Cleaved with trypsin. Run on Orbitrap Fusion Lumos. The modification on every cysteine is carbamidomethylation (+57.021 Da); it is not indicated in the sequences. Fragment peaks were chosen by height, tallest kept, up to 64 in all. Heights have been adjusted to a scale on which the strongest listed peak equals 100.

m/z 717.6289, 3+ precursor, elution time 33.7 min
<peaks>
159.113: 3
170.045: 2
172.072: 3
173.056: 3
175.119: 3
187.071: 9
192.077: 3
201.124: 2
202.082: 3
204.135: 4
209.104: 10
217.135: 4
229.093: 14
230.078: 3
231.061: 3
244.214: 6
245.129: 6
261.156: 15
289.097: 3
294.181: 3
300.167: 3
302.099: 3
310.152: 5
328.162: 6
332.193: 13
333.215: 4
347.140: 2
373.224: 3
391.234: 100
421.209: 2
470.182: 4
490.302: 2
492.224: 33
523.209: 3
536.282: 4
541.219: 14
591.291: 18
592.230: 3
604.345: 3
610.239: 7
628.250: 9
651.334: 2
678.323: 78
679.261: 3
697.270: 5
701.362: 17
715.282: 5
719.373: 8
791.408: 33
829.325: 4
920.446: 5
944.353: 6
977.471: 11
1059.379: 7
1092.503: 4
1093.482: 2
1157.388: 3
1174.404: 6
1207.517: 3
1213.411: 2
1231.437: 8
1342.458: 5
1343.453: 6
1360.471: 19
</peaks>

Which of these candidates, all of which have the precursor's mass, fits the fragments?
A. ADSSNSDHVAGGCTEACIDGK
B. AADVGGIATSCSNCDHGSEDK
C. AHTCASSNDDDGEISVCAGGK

C - AHTCASSNDDDGEISVCAGGK.

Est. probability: 0.99
What each peak is: y7 (678.323); y8 (791.408); y5 (492.224); b13 (1360.471); y6 (591.291); y3 (261.156); b5 (541.219); y4 (332.193); y10 (977.471); b2 (209.104); b6 (628.250); int(GE) (187.071); b12 (1231.437); b10 (1059.379); b6-H2O (610.239); b9 (944.353); b11 (1174.404); b13-NH3 (1343.453); b3 (310.152); b13-H2O (1342.458); y9 (920.446); b7-H2O (697.270); b7 (715.282); y11 (1092.503); b4 (470.182); y2 (204.135); b8 (829.325); int(DGE) (302.099); int(CAG) (289.097); int(ND) (230.078); int(DD) (231.061); int(DG) (173.056); int(SN) (202.082); y12 (1207.517); b5-H2O (523.209); b11-NH3 (1157.388); int(IS) (201.124); int(SVC) (347.140); b12-H2O (1213.411)